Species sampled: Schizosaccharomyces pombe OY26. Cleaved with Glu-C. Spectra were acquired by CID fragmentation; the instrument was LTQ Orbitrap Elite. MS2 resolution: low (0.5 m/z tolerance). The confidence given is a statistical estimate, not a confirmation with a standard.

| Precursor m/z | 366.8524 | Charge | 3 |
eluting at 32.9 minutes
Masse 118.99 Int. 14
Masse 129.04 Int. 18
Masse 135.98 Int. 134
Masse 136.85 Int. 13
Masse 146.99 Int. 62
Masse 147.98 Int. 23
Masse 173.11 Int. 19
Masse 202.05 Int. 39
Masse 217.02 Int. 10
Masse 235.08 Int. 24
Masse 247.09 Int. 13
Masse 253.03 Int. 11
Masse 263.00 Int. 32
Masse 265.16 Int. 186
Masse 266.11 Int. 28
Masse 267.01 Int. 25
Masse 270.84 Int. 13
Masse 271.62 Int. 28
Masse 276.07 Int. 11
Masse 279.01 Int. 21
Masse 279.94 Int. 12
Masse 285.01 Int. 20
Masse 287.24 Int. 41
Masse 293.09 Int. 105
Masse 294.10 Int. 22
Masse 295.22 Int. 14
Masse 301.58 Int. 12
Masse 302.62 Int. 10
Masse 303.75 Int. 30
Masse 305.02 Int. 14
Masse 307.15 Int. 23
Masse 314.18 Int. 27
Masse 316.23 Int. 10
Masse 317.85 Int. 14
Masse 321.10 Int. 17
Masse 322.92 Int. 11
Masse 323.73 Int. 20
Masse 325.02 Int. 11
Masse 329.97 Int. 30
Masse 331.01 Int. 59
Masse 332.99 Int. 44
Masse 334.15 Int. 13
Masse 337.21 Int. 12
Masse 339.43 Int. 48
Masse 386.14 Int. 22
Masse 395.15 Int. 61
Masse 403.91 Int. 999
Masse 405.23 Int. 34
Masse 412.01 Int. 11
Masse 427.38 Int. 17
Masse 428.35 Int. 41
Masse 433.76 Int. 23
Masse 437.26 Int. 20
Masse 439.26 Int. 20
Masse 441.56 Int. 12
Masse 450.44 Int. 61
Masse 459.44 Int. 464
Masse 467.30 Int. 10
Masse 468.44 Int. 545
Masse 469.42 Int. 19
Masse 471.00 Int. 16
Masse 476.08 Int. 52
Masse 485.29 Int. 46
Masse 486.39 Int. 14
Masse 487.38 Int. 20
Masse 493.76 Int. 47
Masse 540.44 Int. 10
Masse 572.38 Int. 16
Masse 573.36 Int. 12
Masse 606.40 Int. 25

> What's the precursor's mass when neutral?
It is 1097.535 Da, since (m/z − 1.00728) × 3 gives that value.

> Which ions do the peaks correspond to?
- y2 +SE, 235.08
- y5 +SRK, 606.40
- y5 2+, 303.75
- y7 2+ +SL, 403.91
- y8 2+ +E, 468.44
- b2 +YE, 293.09
- y8-H2O 2+, 459.44
- a2, 265.16
- imm. Y, 135.98

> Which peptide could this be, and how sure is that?
YESLSRKSE (confidence 0.99)

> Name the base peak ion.
At m/z 403.91: y7 2+, corresponding to the last 7 residues (SLSRKSE), charge 2+.

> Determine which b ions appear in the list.
b2.